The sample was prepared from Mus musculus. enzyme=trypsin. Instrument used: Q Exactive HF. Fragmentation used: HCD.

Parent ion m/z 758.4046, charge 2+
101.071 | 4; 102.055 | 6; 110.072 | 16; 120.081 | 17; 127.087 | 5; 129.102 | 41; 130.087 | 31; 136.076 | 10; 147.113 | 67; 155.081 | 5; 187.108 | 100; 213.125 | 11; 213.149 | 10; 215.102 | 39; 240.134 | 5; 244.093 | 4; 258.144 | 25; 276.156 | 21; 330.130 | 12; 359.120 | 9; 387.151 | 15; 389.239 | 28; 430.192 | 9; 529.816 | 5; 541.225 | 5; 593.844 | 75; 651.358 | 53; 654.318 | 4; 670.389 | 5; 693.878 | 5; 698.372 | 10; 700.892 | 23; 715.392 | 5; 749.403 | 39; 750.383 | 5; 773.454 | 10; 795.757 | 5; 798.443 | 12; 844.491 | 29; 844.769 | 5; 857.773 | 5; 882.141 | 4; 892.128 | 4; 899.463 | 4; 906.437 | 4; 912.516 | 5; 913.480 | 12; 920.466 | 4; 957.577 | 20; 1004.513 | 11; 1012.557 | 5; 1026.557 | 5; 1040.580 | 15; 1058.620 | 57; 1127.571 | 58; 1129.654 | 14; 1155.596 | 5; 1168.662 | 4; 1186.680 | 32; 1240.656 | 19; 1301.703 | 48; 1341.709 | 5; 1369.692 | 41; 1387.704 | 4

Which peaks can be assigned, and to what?
102.055 -> imm. E | 129.102 -> y(1)-H2O | 130.087 -> y(1)-NH3 | 147.113 -> y(1) | 187.108 -> a(2) | 215.102 -> b(2) | 244.093 -> int. DGA | 258.144 -> y(2)-H2O | 276.156 -> y(2) | 330.130 -> b(3) | 387.151 -> b(4) | 389.239 -> y(3) | 529.816 -> y(9)²⁺ | 541.225 -> b(6)-H2O | 593.844 -> y(11)²⁺ | 651.358 -> y(12)²⁺ | 654.318 -> b(7)-H2O | 700.892 -> y(13)²⁺ | 749.403 -> prec-H2O²⁺ | 773.454 -> y(6) | 844.491 -> y(7) | 899.463 -> b(9) | 957.577 -> y(8) | 1058.620 -> y(9) | 1127.571 -> b(11) | 1129.654 -> y(10) | 1168.662 -> y(11)-H2O | 1186.680 -> y(11) | 1240.656 -> b(12) | 1301.703 -> y(12) | 1341.709 -> a(13) | 1369.692 -> b(13)

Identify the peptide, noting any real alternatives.
DVDGATLARLDLEK
Estimated probability: 0.99

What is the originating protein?
Alpha-internexin (Ina, P46660), residues 202 to 215.